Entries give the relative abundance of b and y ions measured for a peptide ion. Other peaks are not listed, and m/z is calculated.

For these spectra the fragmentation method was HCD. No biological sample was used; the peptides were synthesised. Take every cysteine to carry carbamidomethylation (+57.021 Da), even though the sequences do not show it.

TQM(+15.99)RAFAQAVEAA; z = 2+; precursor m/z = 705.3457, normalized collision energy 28
1249.5994;40 <b11>
1120.5568;180 <b10>
1021.4884;190 <b9>
950.4512;130 <b8>
822.3927;90 <b7>
751.3556;70 <b6>
660.8219;40 <b12(2+)>
625.3033;230 <b11(2+)>
604.2872;30 <b5>
588.2988;10 <y6>
560.7820;270 <b10(2+)>
533.2501;20 <b4>
511.2478;999 <b9(2+)>
475.7293;310 <b8(2+)>
460.2402;20 <y5>
411.7000;20 <b7(2+)>
389.2031;30 <y4>
290.1347;80 <y3>
230.1135;40 <b2>
161.0921;70 <y2>

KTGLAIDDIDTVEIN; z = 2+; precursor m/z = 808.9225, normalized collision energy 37
1371.7002;330 <b13>
1242.6576;210 <b12>
1143.5892;669 <b11>
1042.5415;749 <b10>
927.5146;589 <b9>
814.4305;999 <b8>
699.4036;450 <b7>
686.3538;120 <b13(2+)>
584.3766;559 <b6>
572.2982;290 <b11(2+)>
521.7744;80 <b10(2+)>
471.2926;390 <b5>
407.7189;90 <b8(2+)>
400.2554;230 <b4>
246.1448;490 <y2>
230.1499;60 <b2>
133.0608;919 <y1>

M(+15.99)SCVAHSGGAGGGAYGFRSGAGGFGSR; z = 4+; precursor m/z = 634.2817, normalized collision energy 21
873.4088;166 <y20(2+)>
796.3613;500 <y26(3+)>
780.8688;999 <y17(2+)>
767.3506;833 <y25(3+)>
752.3580;500 <y16(2+)>
723.8473;333 <y15(2+)>
714.0071;333 <y24(3+)>
695.3365;333 <y14(2+)>
680.9843;500 <y23(3+)>
659.8180;999 <y13(2+)>
657.3052;166 <y22(3+)>
608.7453;333 <b14(2+)>
578.2863;666 <y12(2+)>
573.2267;166 <b13(2+)>
487.6946;500 <b10(2+)>
235.0747;166 <b2>

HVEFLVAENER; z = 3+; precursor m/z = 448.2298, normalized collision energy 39
725.3981;30 <b6>
717.3526;220 <y6>
626.3297;270 <b5>
618.2842;999 <y5>
547.2471;380 <y4>
513.2456;559 <b4>
418.2045;360 <y3>
366.1772;350 <b3>
304.1616;80 <y2>
237.1346;589 <b2>
175.1190;380 <y1>

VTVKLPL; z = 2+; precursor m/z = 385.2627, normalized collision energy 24
670.4498;669 <y6>
638.4236;30 <b6>
569.4021;999 <y5>
541.3708;190 <b5>
470.3337;190 <y4>
428.2867;30 <b4>
342.2387;190 <y3>
335.7285;80 <y6(2+)>
319.7154;150 <b6(2+)>
229.1547;370 <y2>
201.1234;609 <b2>

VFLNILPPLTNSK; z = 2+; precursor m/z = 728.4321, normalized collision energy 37
1096.6361;20 <y10>
982.5931;20 <y9>
869.5091;140 <y8>
756.4250;999 <y7>
659.3723;160 <y6>
587.3552;40 <b5>
562.3195;20 <y5>
474.2711;70 <b4>
449.2354;110 <y4>
378.7162;20 <y7(2+)>
360.2282;60 <b3>
348.1878;50 <y3>
247.1441;300 <b2>
234.1448;20 <y2>
147.1128;20 <y1>

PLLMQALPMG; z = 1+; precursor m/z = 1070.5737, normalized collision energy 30
767.4484;250 <b7>
654.3643;999 <b6>
583.3272;310 <b5>
455.2686;240 <b4>
324.2282;699 <b3>
304.1326;200 <y3>
211.1441;420 <b2>

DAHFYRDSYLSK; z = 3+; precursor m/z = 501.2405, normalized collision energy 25
1155.4854;78 <b9>
712.3512;39 <y6>
678.3044;392 <b11(2+)>
658.3251;725 <y10(2+)>
634.7884;353 <b10(2+)>
597.3243;59 <y5>
589.7957;999 <y9(2+)>
578.2463;372 <b9(2+)>
516.2615;294 <y8(2+)>
496.7147;98 <b8(2+)>
471.1987;78 <b4>
453.1987;59 <b7(2+)>
434.7298;39 <y7(2+)>
395.6852;59 <b6(2+)>
347.2289;39 <y3>
324.1302;353 <b3>
234.1448;176 <y2>
187.0713;98 <b2>
147.1128;255 <y1>

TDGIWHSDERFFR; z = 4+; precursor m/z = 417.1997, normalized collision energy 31
754.3995;30 <y5>
696.8440;30 <y10(2+)>
640.3020;729 <y9(2+)>
547.2623;709 <y8(2+)>
522.2479;60 <y12(3+)>
483.9056;50 <y11(3+)>
478.7329;340 <y7(2+)>
469.2558;50 <y3>
464.8984;20 <y10(3+)>
435.2169;40 <y6(2+)>
427.2037;120 <y9(3+)>
377.7034;999 <y5(2+)>
365.1773;90 <y8(3+)>
322.1874;50 <y2>
313.1821;80 <y4(2+)>
274.1034;10 <b3>
217.0819;70 <b2>
175.1190;190 <y1>

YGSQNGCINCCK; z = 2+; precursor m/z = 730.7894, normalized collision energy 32
1297.5082;180 <y11>
1240.4867;140 <y10>
1153.4547;70 <y9>
1025.3961;899 <y8>
911.3532;889 <y7>
854.3317;330 <y6>
694.3011;400 <y5>
607.2471;100 <b6>
581.2170;999 <y4>
467.1741;519 <y3>
308.1241;110 <b3>
307.1435;509 <y2>
221.0921;440 <b2>
147.1128;160 <y1>

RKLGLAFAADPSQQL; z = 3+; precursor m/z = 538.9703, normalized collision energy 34
1227.6844;20 <b12>
1043.5996;280 <b10>
928.5727;60 <b9>
857.5356;40 <b8>
786.4985;40 <b7>
678.3751;20 <b13(2+)>
639.4301;90 <b6>
614.3458;60 <b12(2+)>
572.3038;10 <y5>
570.8298;30 <b11(2+)>
568.3929;50 <b5>
522.3035;999 <b10(2+)>
464.7900;100 <b9(2+)>
455.3089;10 <b4>
429.2714;140 <b8(2+)>
398.2874;20 <b3>
393.7529;80 <b7(2+)>
320.2187;30 <b6(2+)>
285.2033;10 <b2>
284.7001;10 <b5(2+)>
260.1605;140 <y2>
132.1019;180 <y1>